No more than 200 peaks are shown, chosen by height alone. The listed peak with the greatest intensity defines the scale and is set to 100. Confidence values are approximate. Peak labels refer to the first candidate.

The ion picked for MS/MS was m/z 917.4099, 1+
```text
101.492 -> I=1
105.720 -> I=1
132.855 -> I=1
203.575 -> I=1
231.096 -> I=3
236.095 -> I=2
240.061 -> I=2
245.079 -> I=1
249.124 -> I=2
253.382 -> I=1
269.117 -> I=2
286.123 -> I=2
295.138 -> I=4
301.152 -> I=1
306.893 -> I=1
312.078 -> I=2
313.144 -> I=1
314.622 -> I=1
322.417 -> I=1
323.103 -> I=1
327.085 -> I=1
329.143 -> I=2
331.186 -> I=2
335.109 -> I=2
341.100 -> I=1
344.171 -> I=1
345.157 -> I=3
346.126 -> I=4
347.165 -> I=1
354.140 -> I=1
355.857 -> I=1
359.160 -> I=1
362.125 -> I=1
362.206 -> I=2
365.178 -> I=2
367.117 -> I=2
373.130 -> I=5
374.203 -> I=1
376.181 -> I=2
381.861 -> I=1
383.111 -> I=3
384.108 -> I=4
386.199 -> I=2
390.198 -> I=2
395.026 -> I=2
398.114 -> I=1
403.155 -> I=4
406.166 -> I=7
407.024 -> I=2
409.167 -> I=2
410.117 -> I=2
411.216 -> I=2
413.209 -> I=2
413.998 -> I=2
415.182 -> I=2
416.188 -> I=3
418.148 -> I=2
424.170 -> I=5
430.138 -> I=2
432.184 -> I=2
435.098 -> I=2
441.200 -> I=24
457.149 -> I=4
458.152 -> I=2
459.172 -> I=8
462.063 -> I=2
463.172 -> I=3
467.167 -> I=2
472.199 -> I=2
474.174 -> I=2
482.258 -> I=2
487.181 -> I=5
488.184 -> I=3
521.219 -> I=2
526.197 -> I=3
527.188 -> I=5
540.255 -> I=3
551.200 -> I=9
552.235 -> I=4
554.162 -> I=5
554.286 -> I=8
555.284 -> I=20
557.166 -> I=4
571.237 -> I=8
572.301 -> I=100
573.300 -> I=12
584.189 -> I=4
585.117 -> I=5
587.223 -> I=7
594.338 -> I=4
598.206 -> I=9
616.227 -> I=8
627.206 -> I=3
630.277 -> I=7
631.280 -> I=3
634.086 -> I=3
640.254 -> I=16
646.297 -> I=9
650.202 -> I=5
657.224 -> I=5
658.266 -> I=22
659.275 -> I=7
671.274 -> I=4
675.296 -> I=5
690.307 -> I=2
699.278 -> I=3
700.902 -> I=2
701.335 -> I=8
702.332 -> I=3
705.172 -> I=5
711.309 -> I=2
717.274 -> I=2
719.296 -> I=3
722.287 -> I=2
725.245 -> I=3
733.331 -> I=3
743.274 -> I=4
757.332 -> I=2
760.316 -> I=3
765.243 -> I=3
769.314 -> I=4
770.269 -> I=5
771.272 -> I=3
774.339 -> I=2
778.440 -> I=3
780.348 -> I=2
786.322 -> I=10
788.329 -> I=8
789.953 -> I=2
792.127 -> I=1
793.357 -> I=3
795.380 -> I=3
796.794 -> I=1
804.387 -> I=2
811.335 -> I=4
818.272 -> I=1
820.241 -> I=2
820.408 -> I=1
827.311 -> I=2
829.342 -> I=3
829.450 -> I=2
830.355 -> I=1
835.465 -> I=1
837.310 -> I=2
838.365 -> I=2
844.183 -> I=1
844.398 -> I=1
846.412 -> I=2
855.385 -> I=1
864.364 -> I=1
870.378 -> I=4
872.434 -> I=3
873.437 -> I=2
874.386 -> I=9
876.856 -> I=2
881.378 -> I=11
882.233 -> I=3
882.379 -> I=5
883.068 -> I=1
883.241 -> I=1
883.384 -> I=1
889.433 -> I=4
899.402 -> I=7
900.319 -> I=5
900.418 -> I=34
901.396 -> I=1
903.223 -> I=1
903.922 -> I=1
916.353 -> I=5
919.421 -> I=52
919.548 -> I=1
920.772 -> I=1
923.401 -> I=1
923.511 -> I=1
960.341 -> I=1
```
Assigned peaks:
y3: 331.186
y6: 572.301
y7: 701.335
b3: 346.126
b6: 587.223
b7: 658.266
b8: 786.322
y6-18: 554.286
y6-17: 555.284
b7-18: 640.254
b8-17: 769.314
a7: 630.277
precursor-18: 899.402
precursor-17: 900.418
internal-PGSA: 313.144
internal-PGSAQ: 441.200
y6 iso1: 573.300
a7 iso1: 631.280
b7 iso1: 659.275
y7 iso1: 702.332
Sequence: SEEPGSAQL (confident)
Calculated mass: 916.4138 Da | Explained intensity: 40% | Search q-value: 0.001 | From protein: IQ motif and SEC7 domain-containing protein 2 (IQSEC2, Q5JU85) | Position in protein: 488-496 | Measured neutral mass: 916.403 Da

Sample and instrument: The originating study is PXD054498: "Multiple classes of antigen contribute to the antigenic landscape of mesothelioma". organism=Homo sapiens. Conditions of this sample: material: pleural effusion cells; clinical group: epithelioid malignant pleural mesothelioma; extract: HLA class I peptides (W6/32 immunoprecipitation). The spectra come from peptides that were not subjected to protease digestion. Instrument used: Bruker Daltonics timsTOF series.